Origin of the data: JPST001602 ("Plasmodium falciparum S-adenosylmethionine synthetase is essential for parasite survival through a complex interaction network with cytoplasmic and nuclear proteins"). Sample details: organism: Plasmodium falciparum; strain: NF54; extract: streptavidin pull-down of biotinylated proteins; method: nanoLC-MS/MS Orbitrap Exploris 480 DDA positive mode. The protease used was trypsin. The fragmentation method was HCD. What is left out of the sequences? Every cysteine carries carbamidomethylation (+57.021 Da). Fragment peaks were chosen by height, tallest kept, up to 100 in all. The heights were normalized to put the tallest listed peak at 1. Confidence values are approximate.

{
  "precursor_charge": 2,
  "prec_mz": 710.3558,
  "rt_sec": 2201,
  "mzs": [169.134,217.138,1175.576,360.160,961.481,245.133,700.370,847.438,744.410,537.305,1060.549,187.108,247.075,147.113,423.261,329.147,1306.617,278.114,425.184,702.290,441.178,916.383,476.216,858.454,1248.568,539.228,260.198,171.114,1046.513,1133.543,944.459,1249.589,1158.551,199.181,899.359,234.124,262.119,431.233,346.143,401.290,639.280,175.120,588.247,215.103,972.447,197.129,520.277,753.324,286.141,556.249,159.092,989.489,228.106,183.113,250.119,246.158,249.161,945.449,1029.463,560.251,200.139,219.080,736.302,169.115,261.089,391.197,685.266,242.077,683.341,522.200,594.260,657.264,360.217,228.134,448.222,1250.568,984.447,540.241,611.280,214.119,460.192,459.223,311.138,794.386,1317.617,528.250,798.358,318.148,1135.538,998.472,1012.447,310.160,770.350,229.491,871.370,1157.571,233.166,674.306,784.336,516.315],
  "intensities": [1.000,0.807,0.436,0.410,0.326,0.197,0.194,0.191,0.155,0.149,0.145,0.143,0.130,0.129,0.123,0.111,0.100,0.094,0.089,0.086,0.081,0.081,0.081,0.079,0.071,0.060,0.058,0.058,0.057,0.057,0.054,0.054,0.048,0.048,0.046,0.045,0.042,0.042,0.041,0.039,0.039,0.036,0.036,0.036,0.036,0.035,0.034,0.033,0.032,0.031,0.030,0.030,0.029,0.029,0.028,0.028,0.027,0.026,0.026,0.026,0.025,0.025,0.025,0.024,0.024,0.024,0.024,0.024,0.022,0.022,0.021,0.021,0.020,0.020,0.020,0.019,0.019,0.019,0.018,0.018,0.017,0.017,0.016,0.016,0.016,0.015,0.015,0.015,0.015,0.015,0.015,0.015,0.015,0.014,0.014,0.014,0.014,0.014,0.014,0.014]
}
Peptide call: LMDVNFYNYIK (near certain, 99%)
Chemical formula: C67H98N14O18S | Precursor error: +4.7 ppm | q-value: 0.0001 | Stretches of unproven order: none
Ion assignments: 147.113: y(1)+, 187.108: internal DV-CO, 214.119: internal VN, 215.103: internal DV, 217.138: a(2)+, 219.080: internal MD-CO, 234.124: internal NF-CO, 245.133: b(2)+, 247.075: internal MD, 250.119: internal YN-CO, 260.198: y(2)+, 262.119: internal NF, 278.114: internal YN, 311.138: internal FY, 329.147: internal DVN, 346.143: internal MDV, 360.160: b(3)+, 391.197: internal NYI, 423.261: y(3)+, 425.184: internal NFY, 441.178: internal YNY, 476.216: internal DVNF, 520.277: y(4)-NH3+, 537.305: y(4)+, 539.228: internal NFYN, 556.249: b(5)-NH3+, 588.247: internal FYNY, 683.341: y(5)-NH3+, 700.370: y(5)+, 847.438: y(6)+, 944.459: y(7)-NH3+, 961.481: y(7)+, 1060.549: y(8)+, 1157.571: y(9)-H2O+, 1158.551: y(9)-NH3+, 1175.576: y(9)+, 1306.617: y(10)+
Apparently also in the isolation window: AVDSGMNPMDLLR, charge 2, m/z 709.85; its peaks: 171.114: b(2)+, 175.120: y(1)+, 286.141: b(3)+, 401.290: y(3)+, 516.315: y(4)+, 744.410: y(6)+, 858.454: y(7)+, 989.489: y(8)+, 1046.513: y(9)+, 1133.543: y(10)+, 1248.568: y(11)+